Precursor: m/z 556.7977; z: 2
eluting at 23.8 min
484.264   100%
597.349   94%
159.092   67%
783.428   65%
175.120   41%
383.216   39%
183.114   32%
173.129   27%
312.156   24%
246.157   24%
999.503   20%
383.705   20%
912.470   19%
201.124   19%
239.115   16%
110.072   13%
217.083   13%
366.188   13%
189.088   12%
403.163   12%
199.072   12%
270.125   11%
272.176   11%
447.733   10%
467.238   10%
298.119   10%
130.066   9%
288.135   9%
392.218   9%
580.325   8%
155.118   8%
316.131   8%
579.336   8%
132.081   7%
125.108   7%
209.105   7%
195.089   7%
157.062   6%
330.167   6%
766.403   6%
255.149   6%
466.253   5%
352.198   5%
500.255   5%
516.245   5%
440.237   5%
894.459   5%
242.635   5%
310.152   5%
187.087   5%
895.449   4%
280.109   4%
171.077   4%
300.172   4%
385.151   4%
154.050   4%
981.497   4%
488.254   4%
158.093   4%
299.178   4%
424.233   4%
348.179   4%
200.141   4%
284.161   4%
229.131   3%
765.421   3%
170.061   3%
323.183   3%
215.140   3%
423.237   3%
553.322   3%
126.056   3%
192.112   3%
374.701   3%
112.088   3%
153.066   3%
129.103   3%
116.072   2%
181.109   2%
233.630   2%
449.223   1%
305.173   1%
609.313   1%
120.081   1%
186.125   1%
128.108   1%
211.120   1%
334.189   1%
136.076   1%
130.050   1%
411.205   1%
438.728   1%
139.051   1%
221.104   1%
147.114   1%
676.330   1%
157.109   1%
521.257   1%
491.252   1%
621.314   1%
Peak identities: y1 +R = 175.120 | y2 +A = 246.157 | y3 +H = 383.216 | y4 +T = 484.264 | y4^2+ = 242.635 | y5 +L = 597.349 | y5^2+ = 299.178 | y6 +W = 783.428 | y6^2+ = 392.218 | y7 +E = 912.470 | y8 +S = 999.503 | y8^2+ = 500.255 | b2 +LS = 201.124 | b3 +E = 330.167 | b4 +W = 516.245 | y1-H2O = 157.109 | y1-NH3 = 158.093 | y2-NH3 = 229.131 | y3-NH3 = 366.188 | y4-H2O = 466.253 | y4-NH3 = 467.238 | y4-H2O^2+ = 233.630 | y5-H2O = 579.336 | y5-NH3 = 580.325 | y6-H2O = 765.421 | y6-NH3 = 766.403 | y6-NH3^2+ = 383.705 | y7-H2O = 894.459 | y7-NH3 = 895.449 | y7-H2O^2+ = 447.733 | y8-H2O = 981.497 | y8-H2O^2+ = 491.252 | b2-H2O = 183.114 | b3-H2O = 312.156 | a2 = 173.129 | a4 = 488.254 | int. HA-CO = 181.109 | int. SE-CO = 189.088 | int. SE-H2O = 199.072 | int. HA = 209.105 | int. TH-CO = 211.120 | int. LT = 215.140 | int. SE = 217.083 | int. TH-H2O = 221.104 | int. TH = 239.115 | int. WL-CO = 272.176 | int. EW-CO = 288.135 | int. EW-H2O = 298.119 | int. WL = 300.172 | int. THA = 310.152 | int. EW = 316.131 | int. LTH-H2O = 334.189 | int. LTH = 352.198 | int. SEW-H2O = 385.151 | int. SEW = 403.163 | int. LTHA = 423.237 | H immonium = 110.072 | R-NH3 immonium = 112.088 | W immonium = 159.092
Candidate: LSEWLTHAR - 0.99
Modified residues: none
Theoretical neutral mass: 1111.5774 Da
Precursor mass error: +3.1 ppm
Explained intensity: 86%
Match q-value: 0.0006

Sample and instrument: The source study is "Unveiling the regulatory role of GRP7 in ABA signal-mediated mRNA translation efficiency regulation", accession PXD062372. The analysed material came from Arabidopsis thaliana. The sample: material: seedlings, 3 days old; strain: Col-0; genotype: wild type (no FLAG tag); extract: anti-FLAG immunoprecipitate; method: in-gel digest, nanoLC-MS/MS Q Exactive. The protease used was trypsin. Fragmentation was carried out by HCD.